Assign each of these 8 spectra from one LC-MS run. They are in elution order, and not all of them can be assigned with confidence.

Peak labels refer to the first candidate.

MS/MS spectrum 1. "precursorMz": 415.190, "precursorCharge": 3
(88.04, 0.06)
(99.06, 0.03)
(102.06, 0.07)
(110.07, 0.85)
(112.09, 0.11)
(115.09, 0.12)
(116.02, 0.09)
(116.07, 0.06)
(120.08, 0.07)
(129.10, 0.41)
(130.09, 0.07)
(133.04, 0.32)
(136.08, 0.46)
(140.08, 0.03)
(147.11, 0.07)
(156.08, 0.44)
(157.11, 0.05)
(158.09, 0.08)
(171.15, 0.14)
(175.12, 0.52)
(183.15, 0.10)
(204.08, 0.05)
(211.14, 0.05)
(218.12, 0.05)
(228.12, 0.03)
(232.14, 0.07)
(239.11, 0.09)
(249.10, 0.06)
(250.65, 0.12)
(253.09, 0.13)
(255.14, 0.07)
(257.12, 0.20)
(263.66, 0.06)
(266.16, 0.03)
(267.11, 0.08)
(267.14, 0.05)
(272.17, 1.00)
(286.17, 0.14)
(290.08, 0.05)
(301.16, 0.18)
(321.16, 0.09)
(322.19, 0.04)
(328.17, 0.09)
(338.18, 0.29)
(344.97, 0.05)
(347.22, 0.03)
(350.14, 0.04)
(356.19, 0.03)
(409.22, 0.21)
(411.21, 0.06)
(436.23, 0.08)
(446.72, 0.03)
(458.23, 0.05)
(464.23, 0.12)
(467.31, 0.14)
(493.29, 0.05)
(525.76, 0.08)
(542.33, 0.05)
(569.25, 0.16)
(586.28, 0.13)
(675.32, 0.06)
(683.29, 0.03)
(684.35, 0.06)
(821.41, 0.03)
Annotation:
  175.12 y_1
  338.18 y_2
  409.22 y_3
  569.25 y_4
  683.29 y_5
  301.16 b_3
  464.23 b_4
  675.32 b_6
  157.11 y_1-18
  158.09 y_1-17
  321.16 y_2-17
  436.23 a_4
  112.09 imm R-17
  133.04 imm C(cam)
  136.08 imm Y
Sequences that fit:
1. GSRYPNC[+57.0215]AYR (confidence 0.99)
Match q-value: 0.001; Taxon: Homo sapiens; Peptide ends: one end was not made by the enzyme

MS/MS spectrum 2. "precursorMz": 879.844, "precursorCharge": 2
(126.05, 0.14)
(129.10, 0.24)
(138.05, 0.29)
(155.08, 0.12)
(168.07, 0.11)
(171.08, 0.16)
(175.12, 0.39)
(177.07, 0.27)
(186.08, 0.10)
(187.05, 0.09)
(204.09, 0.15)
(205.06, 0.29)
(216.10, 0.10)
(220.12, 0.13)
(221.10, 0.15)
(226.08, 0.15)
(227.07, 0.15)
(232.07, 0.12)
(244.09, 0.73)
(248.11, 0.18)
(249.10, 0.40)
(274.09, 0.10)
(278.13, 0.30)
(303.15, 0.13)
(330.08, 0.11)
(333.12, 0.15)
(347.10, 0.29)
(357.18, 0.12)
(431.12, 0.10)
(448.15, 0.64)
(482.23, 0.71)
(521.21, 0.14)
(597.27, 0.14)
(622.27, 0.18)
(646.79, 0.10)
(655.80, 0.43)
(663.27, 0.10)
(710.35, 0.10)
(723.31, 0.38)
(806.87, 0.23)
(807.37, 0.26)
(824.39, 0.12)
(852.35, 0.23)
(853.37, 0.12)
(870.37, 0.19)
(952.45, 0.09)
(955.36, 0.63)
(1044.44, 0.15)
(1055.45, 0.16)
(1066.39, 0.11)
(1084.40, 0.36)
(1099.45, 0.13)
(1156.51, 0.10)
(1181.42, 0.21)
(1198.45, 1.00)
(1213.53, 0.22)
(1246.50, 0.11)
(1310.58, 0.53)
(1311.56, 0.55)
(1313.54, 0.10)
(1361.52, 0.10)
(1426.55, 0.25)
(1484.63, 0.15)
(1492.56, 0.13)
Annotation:
  175.12 y_1
  278.13 y_2
  521.21 y_4
  622.27 y_5
  723.31 y_6
  852.35 y_7
  955.36 y_8
  1084.40 y_9
  1198.45 y_10
  1426.55 y_12
  205.06 b_2
  333.12 b_3
  448.15 b_4
  1066.39 y_9-18
  1181.42 y_10-17
  187.05 b_2-18
  431.12 b_4-17
  177.07 a_2
  347.10 int. CQD
  357.18 int. QDI
Sequences that fit:
1. TCQDINECETTNECR (confidence 0.99)
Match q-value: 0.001; Taxon: Homo sapiens

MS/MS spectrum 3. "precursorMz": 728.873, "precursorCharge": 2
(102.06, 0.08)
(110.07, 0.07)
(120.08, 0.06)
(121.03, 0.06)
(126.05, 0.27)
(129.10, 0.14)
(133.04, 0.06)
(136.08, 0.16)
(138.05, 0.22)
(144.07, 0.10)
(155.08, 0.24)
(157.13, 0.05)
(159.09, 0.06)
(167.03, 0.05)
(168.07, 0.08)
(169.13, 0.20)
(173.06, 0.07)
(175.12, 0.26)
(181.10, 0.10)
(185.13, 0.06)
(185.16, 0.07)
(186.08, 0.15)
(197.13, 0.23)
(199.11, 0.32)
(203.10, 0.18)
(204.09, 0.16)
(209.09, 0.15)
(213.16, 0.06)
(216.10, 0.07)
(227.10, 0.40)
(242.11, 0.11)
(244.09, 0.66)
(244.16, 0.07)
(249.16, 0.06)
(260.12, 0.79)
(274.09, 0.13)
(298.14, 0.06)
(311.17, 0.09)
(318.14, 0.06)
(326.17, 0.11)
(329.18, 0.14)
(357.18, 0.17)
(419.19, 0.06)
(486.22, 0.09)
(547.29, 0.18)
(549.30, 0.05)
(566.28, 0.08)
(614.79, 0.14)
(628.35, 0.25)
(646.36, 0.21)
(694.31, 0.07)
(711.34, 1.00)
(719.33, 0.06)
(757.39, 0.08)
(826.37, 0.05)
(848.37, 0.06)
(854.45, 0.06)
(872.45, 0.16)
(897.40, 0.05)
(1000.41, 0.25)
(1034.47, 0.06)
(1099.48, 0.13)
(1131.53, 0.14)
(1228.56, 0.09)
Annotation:
  260.12 y_3
  486.22 y_5
  566.28 y_11^2
  197.13 b_2
  326.17 b_3
  872.45 b_8
  242.11 y_3-18
  854.45 b_8-18
  169.13 a_2
  102.06 imm E
  136.08 imm Y
Sequences that fit:
1. VPEPGYTKVPEPGS (confidence 0.55)
2. other (confidence 0.45)

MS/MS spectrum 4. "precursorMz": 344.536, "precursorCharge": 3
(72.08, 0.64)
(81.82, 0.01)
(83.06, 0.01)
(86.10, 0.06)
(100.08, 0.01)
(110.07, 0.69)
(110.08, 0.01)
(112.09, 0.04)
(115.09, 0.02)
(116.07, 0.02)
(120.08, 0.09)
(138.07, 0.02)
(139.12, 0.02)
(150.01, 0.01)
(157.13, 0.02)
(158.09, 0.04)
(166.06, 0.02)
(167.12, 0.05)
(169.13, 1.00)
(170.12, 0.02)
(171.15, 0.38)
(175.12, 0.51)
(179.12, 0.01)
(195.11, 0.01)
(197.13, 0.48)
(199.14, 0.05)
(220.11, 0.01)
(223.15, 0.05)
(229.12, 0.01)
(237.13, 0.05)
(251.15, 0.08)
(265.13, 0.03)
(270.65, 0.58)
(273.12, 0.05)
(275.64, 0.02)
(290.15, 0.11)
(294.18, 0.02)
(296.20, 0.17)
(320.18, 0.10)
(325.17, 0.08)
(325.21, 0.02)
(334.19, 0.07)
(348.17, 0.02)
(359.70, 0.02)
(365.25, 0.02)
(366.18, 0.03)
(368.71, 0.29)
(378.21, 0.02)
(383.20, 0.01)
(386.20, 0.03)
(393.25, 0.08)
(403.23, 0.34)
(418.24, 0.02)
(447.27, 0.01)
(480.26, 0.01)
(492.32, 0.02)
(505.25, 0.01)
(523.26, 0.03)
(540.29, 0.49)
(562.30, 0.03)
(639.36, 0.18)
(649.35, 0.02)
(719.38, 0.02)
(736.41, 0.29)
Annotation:
  175.12 y_1
  290.15 y_2
  403.23 y_3
  540.29 y_4
  270.65 y_4^2
  639.36 y_5
  320.18 y_5^2
  736.41 y_6
  368.71 y_6^2
  418.24 y_7^2
  197.13 b_2
  296.20 b_3
  393.25 b_4
  492.32 b_5
  158.09 y_1-17
  273.12 y_2-17
  386.20 y_3-17
  523.26 y_4-17
  719.38 y_6-17
  359.70 y_6-18^2
  179.12 b_2-18
  169.13 a_2
  365.25 a_4
  171.15 int. VV-28
  199.14 int. VV
  223.15 int. HL-28
  229.12 int. LD
  237.13 int. VH
  251.15 int. HL
  334.19 int. PVH
  366.18 int. HLD
  447.27 int. PVHL
  562.30 int. PVHLD
  72.08 imm V
  86.10 imm L/I
  110.07 imm H
  112.09 imm R-17
Sequences that fit:
1. PVVPVHLDR (confidence 0.99)
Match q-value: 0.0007; Taxon: Homo sapiens; Peptide ends: one end was not made by the enzyme

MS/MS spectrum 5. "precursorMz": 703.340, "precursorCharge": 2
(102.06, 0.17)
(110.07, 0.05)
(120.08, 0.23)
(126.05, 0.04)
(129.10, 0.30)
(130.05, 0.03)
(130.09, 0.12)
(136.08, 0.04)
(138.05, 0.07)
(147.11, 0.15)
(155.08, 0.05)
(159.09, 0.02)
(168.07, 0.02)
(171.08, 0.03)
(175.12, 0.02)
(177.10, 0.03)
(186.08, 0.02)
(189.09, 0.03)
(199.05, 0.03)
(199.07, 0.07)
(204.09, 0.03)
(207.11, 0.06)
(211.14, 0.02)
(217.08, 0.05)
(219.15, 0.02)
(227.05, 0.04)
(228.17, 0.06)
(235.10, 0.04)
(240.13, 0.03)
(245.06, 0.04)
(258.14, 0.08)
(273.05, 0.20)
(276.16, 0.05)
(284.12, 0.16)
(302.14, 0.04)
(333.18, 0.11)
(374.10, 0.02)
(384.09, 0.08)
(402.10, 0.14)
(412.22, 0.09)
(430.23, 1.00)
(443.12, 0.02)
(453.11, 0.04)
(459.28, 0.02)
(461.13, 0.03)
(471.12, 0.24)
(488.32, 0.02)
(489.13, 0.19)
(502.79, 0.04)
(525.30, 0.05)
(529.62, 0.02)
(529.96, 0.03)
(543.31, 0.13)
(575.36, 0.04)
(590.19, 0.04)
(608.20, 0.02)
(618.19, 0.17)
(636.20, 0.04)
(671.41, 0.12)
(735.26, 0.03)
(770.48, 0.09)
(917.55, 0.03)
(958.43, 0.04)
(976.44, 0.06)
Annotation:
  147.11 y_1
  276.16 y_2
  333.18 y_3
  430.23 y_4
  543.31 y_5
  671.41 y_6
  770.48 y_7
  917.55 y_8
  459.28 y_8^2
  502.79 y_9^2
  273.05 b_2
  402.10 b_3
  489.13 b_4
  636.20 b_5
  735.26 b_6
  976.44 b_8
  129.10 y_1-18
  130.09 y_1-17
  258.14 y_2-18
  412.22 y_4-18
  525.30 y_5-18
  384.09 b_3-18
  471.12 b_4-18
  618.19 b_5-18
  958.43 b_8-18
  245.06 a_2
  374.10 a_3
  461.13 a_4
  608.20 a_5
  155.08 int. PG
  189.09 int. ES-28
  199.07 int. ES-18
  207.11 int. SF-28
  211.14 int. IP
  217.08 int. ES
  228.17 int. VK
  235.10 int. SF
  284.12 int. PGE
  488.32 int. FVKI
  102.06 imm E
  120.08 imm F
Sequences that fit:
1. C[+39.9949]EESFVKIPGEK (confidence 0.75)
2. other (confidence 0.25)

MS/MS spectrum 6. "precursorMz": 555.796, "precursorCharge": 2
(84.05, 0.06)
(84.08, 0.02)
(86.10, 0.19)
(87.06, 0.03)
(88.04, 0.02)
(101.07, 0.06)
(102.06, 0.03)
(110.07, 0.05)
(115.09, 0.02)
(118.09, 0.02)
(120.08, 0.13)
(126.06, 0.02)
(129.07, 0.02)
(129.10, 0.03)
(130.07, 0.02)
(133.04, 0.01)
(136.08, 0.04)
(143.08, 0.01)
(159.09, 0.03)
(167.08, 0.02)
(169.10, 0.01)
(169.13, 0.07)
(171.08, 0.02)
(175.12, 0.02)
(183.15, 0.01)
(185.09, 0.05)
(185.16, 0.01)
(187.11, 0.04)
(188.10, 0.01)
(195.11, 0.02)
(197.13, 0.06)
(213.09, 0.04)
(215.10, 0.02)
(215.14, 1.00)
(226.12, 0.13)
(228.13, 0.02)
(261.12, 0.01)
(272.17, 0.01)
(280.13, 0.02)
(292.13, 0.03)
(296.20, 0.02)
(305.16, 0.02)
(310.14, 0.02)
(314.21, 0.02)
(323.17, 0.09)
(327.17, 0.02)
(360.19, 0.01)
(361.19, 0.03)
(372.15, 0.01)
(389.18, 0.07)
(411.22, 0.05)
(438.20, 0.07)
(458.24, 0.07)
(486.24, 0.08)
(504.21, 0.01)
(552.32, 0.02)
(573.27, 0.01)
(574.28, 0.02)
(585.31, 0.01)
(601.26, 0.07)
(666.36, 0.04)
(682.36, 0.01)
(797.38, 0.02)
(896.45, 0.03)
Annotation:
  118.09 y_1
  215.14 y_2
  314.21 y_3
  213.09 b_2
  310.14 b_3
  438.20 b_4
  601.26 b_5
  797.38 b_7
  896.45 b_8
  197.13 y_2-18
  296.20 y_3-18
  292.13 b_3-18
  88.04 a_1
  185.09 a_2
  573.27 a_5
  195.11 int. PP
  226.12 int. PQ
  261.12 int. YP
  323.17 int. PPQ
  360.19 int. YPV
  389.18 int. PQY
  486.24 int. PPQY
  585.31 int. PQYPV
  682.36 int. PPQYPV
  84.05 imm Q-17
  101.07 imm Q
  136.08 imm Y
Sequences that fit:
1. DPPQYPVVPV (confidence 0.99)
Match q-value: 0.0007; Taxon: Homo sapiens; Peptide ends: one end was not made by the enzyme

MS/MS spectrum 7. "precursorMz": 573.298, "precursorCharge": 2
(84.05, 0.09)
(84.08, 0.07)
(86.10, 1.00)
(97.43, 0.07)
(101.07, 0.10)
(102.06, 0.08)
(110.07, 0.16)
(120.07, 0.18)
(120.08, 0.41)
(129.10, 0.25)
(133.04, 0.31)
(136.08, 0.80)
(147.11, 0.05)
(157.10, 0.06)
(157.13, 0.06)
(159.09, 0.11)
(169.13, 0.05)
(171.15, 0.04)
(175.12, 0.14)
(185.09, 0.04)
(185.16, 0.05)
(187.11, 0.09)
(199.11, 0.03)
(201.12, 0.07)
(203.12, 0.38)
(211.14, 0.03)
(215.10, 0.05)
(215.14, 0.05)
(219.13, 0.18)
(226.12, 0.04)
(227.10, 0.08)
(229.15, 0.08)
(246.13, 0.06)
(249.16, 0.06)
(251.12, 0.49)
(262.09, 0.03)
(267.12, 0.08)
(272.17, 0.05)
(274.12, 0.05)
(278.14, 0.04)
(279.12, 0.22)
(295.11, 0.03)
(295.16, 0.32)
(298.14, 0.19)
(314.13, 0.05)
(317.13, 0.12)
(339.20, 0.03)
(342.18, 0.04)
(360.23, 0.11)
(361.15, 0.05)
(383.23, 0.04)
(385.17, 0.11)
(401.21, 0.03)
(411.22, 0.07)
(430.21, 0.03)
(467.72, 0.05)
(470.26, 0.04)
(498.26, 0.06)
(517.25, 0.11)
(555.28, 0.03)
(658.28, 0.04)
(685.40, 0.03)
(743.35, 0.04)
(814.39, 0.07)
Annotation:
  120.07 y_1
  219.13 y_2
  157.10 b_2
  317.13 b_3
  430.21 b_4
  517.25 b_5
  743.35 b_7
  814.39 b_8
  102.06 y_1-18
  201.12 y_2-18
  129.10 a_2
  298.14 int. PEA
  314.13 int. SPE
  385.17 int. SPEA
  411.22 int. PEAI
  84.05 imm E-18
  86.10 imm L/I
  133.04 imm C(cam)
Sequences that fit:
1. GVC[+57.0215]ISPEAIVT (confidence 0.90)
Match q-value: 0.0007; Peptide ends: one end was not made by the enzyme

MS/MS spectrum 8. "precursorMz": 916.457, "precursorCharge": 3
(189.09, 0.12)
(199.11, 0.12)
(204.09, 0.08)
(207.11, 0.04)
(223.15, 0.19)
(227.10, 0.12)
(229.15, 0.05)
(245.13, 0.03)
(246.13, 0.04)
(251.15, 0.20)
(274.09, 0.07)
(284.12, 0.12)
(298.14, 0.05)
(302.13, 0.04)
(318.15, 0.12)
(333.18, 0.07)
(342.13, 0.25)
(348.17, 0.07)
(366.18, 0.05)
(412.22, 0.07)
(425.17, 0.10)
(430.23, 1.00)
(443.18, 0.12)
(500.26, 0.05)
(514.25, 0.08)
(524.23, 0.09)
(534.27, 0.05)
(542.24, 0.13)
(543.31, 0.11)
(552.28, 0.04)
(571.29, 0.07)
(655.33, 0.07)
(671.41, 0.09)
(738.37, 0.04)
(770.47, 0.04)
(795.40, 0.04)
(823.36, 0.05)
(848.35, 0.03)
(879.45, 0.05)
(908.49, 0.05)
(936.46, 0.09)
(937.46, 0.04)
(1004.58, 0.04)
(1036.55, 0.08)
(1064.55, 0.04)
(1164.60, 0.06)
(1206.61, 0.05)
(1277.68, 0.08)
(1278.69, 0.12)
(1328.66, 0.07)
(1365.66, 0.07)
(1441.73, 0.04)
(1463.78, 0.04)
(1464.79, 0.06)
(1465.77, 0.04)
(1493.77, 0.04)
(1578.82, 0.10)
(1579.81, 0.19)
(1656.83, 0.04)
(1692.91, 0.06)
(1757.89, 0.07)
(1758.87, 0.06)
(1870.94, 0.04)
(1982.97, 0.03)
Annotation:
  333.18 y_3
  430.23 y_4
  543.31 y_5
  671.41 y_6
  770.47 y_7
  1004.58 y_9
  1365.66 y_12
  1493.77 y_13
  1656.83 y_14
  1757.89 y_15
  879.45 y_15^2
  1870.94 y_16
  1206.61 y_21^2
  189.09 b_2
  412.22 y_4-18
  738.37 y_13-18^2
  318.15 b_3-18
  284.12 int. PGE
  342.13 int. PED
  443.18 int. PEDT
  542.24 int. PEDTV
  655.33 int. PEDTVI
Sequences that fit:
1. TSFPEDTVITYKCEESFVKIPGEK (confidence 0.99)
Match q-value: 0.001; Taxon: Homo sapiens

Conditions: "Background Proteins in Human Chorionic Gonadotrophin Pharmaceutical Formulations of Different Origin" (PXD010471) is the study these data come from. The sample originates from Homo sapiens. Proteins were subjected to digestion with trypsin. Run on Q Exactive, fragmented with HCD.